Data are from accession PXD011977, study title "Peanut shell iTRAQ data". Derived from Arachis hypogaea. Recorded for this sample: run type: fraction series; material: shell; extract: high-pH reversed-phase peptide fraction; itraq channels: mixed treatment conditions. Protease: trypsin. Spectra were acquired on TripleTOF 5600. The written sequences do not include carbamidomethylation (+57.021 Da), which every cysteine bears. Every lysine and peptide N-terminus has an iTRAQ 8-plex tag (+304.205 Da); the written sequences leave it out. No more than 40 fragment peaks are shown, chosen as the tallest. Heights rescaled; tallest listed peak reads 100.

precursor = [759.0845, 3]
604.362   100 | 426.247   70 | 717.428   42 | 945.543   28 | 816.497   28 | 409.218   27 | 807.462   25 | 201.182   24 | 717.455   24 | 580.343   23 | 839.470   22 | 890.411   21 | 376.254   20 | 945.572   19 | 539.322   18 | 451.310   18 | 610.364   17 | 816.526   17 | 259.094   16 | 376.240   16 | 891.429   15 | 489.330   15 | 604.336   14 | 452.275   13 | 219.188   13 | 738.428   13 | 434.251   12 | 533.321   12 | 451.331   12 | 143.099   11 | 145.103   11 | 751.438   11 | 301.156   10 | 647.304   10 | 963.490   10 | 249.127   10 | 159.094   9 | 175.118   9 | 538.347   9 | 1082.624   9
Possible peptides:
#1 ALDLVEFTGSVTQALPGPR 99%
PTMs: only the fixed ones | Molecular formula: C95[13C]7H167N26[15N]O31 | Calculated mass: 2274.2527 Da | Precursor error: -9.2 ppm | Backbone bonds with an ion: 12 of 18 | Species: Arachis hypogaea | Measured neutral mass: 2274.232 Da
What each peak is: y1 (175.118), y4 (426.247), y5 (539.322), y6 (610.364), y7 (738.428), y8 (839.470), b1 (376.254), b2 (489.330), b3 (604.362), b4 (717.455), b5 (816.526), b6 (945.543), y4-NH3 (409.218)